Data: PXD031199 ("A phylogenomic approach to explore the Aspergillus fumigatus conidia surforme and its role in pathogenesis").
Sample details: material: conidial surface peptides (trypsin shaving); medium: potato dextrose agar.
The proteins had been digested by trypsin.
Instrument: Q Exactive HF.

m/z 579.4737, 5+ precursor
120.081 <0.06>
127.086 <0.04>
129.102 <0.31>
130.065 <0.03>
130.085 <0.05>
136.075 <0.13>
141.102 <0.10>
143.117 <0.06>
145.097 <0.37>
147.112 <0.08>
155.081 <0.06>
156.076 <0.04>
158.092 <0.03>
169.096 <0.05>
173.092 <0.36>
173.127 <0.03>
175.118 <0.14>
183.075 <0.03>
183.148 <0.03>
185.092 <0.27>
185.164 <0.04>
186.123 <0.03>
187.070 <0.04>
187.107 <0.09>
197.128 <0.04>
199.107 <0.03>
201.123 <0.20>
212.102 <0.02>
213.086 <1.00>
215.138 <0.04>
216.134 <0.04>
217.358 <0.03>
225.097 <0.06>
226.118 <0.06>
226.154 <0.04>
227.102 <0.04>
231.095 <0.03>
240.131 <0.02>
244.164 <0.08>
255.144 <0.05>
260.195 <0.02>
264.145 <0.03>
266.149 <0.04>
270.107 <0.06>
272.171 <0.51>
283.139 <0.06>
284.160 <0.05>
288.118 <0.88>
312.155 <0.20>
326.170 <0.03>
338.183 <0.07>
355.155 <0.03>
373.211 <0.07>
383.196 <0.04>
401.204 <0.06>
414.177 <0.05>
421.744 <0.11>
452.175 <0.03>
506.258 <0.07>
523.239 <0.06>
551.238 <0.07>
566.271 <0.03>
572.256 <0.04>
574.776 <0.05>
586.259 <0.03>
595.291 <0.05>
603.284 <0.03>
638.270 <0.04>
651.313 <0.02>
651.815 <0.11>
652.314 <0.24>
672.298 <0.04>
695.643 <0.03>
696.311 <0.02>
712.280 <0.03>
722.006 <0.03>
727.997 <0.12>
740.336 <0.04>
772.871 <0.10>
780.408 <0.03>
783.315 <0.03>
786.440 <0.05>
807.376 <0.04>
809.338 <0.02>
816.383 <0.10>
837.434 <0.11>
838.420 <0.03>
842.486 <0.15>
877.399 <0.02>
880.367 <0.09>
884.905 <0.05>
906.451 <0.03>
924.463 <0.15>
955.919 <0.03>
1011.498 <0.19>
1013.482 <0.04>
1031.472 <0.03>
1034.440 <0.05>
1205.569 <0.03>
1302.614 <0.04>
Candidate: TADLPDVPAGGMHSGGGAPGHSSGKGGHEPR - 99%
Modified residues: none
Molecular formula: C119H185N41O42S
Monoisotopic mass: 2892.3322 Da
Precursor mass error: -0.0 ppm
Matched intensity: 68%
Backbone bonds with an ion: 19 of 30
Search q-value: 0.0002
Precursor neutral mass: 2892.332 Da
Labelled peaks: 141.102 (internal PA-28), 145.097 (a2), 155.081 (b2-18), 158.092 (y1-17), 169.096 (internal PA), 173.092 (b2), 175.118 (y1), 185.092 (internal PD-28), 186.123 (internal GK), 187.070 (internal AD), 197.128 (internal VP), 199.107 (y5^3), 213.086 (internal PD), 225.097 (internal HS), 226.118 (internal PAG), 227.102 (internal EP), 255.144 (y2-17), 270.107 (b3-18), 272.171 (y2), 283.139 (internal PAGG), 288.118 (b3), 312.155 (internal PDV), 326.170 (internal DLP), 383.196 (b4-18), 401.204 (b4), 414.177 (internal PAGGM), 506.258 (y10^2), 551.238 (internal PAGGMH), 566.271 (y11-17^2), 574.776 (y11^2), 595.291 (y5), 603.284 (y12^2), 651.815 (y13^2), 652.314 (y6), 695.643 (y23^3), 727.997 (y24^3), 772.871 (y17^2), 780.408 (y7), 807.376 (y18-18^2), 816.383 (y18^2), 837.434 (y8), 884.905 (y19^2), 906.451 (y9-18), 924.463 (y9), 1011.498 (y10), 1205.569 (y12), 1302.614 (y13)